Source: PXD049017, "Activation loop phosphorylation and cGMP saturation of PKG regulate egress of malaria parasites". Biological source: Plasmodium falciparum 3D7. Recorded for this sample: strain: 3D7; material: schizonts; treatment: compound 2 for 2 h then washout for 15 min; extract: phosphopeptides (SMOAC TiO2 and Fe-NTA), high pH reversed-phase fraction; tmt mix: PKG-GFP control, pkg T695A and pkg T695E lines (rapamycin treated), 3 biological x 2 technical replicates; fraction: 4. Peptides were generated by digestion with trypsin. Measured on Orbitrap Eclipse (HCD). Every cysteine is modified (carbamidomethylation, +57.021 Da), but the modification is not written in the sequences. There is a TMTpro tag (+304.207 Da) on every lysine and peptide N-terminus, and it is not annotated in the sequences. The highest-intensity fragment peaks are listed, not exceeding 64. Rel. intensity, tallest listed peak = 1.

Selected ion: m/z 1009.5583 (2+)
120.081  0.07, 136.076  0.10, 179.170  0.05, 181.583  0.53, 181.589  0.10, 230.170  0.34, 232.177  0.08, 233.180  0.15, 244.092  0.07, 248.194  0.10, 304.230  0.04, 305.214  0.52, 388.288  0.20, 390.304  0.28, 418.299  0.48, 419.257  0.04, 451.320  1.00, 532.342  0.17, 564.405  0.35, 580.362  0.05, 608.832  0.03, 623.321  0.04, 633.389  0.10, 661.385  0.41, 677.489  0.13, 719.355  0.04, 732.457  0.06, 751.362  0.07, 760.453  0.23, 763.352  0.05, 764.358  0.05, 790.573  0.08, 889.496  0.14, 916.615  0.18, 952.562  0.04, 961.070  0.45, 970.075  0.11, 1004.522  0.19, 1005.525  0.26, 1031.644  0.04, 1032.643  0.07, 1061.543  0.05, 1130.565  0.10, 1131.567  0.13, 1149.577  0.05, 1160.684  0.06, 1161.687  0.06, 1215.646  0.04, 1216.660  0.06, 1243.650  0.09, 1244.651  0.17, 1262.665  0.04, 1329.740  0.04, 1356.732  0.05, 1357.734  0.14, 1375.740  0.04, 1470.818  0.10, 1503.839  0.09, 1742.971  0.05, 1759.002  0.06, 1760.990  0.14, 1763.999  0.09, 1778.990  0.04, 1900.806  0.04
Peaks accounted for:
  451.320 y1+
  564.405 y2+
  677.489 y3+
  790.573 y4+
  1357.734 y9+
  418.299 b1+
  532.342 b2+
  661.385 b3+
  760.453 b4+
  889.496 b5+
  1004.522 b6+
  1061.543 b7+
  916.615 y6-H3PO4+
  1031.644 y7-H3PO4+
  1160.684 y8-H3PO4+
  1130.565 b8-H3PO4+
  1243.650 b9-H3PO4+
  1356.732 b10-H3PO4+
  390.304 a1+
  633.389 a3+
  732.457 a4+
  244.092 int. NE
  305.214 intact tag
  1131.567 b8-H3PO4+ isotope
  1161.687 y8-H3PO4+ isotope
Likeliest peptide: INEVEDGS[+79.9663]LLLK (confidence 0.99)
Formula: C74[13C]14H151N16[15N]4O30P
Error: +1.3 ppm
Backbone bonds with an ion: 11 of 11
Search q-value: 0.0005
Source protein: U4/U6.U5 tri-snRNP-associated protein 2, putative (PF3D7_1317000, Q8I6Z8)
Protein positions: 38-49
Taxon: Plasmodium falciparum
Order not fixed by the main ion series: none